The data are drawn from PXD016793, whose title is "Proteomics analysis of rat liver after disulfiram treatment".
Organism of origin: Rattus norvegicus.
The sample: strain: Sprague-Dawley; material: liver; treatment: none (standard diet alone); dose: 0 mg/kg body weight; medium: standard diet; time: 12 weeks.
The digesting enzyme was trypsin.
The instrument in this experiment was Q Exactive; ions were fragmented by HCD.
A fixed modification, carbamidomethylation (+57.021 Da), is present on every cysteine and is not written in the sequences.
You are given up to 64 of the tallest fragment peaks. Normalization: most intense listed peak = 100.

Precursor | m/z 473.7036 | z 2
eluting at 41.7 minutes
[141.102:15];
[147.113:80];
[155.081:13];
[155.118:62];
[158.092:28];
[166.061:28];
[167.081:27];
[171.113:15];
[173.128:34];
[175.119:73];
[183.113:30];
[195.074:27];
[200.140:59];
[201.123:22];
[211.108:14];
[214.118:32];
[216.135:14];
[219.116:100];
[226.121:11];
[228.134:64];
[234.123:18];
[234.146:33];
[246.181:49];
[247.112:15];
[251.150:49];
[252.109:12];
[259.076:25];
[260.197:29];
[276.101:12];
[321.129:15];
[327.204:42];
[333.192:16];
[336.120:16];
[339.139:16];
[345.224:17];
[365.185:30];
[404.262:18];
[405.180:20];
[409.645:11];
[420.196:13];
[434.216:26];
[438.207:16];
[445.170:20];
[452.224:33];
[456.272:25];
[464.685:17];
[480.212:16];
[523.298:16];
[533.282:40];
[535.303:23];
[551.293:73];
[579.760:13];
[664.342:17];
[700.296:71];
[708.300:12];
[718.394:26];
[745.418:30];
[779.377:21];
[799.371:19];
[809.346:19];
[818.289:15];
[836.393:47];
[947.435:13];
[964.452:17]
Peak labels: 147.113 y1 +K; 234.146 y2 +S; 365.185 y3 +M; 480.212 y4 +D; 700.296 y6 +GY; 799.371 y7 +V; 247.112 b2 +M[Oxidation]V; 216.135 y2-H2O; 183.113 b2-CH4SO; 219.116 a2; 336.120 internal-GYD
Assignment: M[Oxidation]VGYDMSK
ID confidence: firm
Explained intensity: 23% | Bonds covered: 6 of 7 | Order taken from the database: G3-Y4